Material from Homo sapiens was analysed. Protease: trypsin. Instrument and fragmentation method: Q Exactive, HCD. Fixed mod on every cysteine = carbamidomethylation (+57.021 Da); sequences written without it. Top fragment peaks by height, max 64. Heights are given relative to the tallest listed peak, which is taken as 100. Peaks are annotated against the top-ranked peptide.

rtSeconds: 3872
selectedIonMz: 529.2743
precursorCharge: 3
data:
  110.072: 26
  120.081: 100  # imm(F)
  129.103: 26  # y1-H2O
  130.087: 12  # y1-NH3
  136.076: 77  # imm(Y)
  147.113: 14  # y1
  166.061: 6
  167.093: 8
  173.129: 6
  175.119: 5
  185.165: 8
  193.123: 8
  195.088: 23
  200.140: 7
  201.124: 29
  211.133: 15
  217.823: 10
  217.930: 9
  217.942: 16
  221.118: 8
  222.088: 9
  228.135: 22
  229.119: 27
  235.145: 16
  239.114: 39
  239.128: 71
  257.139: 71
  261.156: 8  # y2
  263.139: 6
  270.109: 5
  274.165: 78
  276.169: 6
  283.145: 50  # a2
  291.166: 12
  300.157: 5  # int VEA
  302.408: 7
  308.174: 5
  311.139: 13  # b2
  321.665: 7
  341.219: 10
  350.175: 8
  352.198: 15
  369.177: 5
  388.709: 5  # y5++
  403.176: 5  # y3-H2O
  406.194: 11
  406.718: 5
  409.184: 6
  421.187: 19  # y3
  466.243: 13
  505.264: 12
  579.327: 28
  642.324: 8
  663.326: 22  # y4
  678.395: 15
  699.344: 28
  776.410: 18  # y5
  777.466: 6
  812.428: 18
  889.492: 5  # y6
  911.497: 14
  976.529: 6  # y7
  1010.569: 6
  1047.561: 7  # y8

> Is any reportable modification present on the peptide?
Yes, the peptide carries a diglycine remnant of ubiquitin on K9.

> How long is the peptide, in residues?
12 amino acid residues.

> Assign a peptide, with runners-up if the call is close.
FYVEASILK[+114.0429]CNK (0.99)

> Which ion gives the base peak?
m/z: 120.081 | Ion: imm(F) | Description: the immonium ion of phenylalanine